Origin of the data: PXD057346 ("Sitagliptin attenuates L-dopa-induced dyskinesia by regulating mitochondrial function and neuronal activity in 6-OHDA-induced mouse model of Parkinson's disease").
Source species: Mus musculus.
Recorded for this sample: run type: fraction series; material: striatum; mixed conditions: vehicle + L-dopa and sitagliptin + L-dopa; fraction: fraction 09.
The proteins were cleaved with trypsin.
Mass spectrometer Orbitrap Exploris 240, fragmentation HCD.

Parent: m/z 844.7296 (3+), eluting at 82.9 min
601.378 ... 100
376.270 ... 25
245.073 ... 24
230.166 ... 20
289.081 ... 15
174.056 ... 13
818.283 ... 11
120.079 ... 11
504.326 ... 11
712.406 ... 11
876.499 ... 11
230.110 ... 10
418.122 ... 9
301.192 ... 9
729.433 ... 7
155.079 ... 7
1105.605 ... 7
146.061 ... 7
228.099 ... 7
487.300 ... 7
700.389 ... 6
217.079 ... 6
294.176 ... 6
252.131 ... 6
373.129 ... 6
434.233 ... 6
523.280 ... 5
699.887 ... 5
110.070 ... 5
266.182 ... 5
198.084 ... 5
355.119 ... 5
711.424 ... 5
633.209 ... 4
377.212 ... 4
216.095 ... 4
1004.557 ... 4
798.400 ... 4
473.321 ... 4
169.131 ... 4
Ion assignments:
376.27: y1
504.33: y2
601.38: y3
301.19: y3++
729.43: y4
876.50: y5
1004.56: y6
1105.61: y7
699.89: y10++
174.06: b1
289.08: b2
418.12: b3
633.21: b5
818.28: b7
487.30: y2-NH3
711.42: y4-H2O
712.41: y4-NH3
146.06: a1
155.08: int(GP)
198.08: int(QS-H2O)
216.10: int(QS)
217.08: int(DE-CO)
230.11: int(TQ)
245.07: int(DE)
252.13: int(GPP)
294.18: int(PPV)
355.12: int(DEQ-H2O)
373.13: int(DEQ)
523.28: int(PPVTQ)
120.08: immonium F
230.17: cleaved tag
700.39: y10++ 13C
Candidate peptides:
1) [Acetyl]-MDEQSQGMQGPPVTQFQPQK[TMT6plex] (prob. 0.99)
Mods: acetylation on the N-terminus and a TMT 6/10/11-plex tag on K20
Elemental formula: C105[13C]4H171N28[15N]O36S2
Theoretical neutral mass: 2531.1987 Da
Share of listed intensity explained: 91%
Measured neutral mass: 2531.167 Da
Residues the ladder does not order: Q4-S5, Q6-G7, M8-G10, P11-V13